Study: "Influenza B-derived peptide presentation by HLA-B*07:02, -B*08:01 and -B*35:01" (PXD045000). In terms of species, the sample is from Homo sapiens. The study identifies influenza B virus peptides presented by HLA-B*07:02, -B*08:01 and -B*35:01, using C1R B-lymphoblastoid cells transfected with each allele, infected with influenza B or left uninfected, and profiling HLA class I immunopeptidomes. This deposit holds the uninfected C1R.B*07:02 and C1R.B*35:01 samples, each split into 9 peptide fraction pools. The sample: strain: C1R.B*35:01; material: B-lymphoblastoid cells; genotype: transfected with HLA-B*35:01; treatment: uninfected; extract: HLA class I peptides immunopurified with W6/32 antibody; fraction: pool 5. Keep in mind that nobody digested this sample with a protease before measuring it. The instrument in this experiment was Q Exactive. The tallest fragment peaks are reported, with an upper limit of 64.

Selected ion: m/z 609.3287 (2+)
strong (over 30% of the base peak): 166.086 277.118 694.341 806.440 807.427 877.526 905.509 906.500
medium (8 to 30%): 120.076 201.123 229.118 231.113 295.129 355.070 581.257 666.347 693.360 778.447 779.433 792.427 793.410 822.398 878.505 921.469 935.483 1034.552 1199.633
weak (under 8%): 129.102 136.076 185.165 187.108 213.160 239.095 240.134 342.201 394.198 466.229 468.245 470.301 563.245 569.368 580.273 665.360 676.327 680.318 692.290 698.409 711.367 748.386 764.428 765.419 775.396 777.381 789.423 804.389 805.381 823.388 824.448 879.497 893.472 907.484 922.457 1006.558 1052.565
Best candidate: QPEKDIIVEF
Certainty: fairly high
Also possible: n/a
Modifications: none
Peak assignments: y1 = 166.086, y2 = 295.129, y3 = 394.198, b6 = 711.367, b7 = 824.448, b9 = 1052.565, y2-H2O = 277.118, b4-NH3 = 466.229, b5-H2O = 580.273, b5-NH3 = 581.257, b6-H2O = 693.360, b6-NH3 = 694.341, b7-H2O = 806.440, b7-NH3 = 807.427, b8-H2O = 905.509, b8-NH3 = 906.500, b9-H2O = 1034.552, int. IV-CO = 185.165, int. DI-CO = 201.123, int. IV = 213.160, int. DI = 229.118, int. DII = 342.201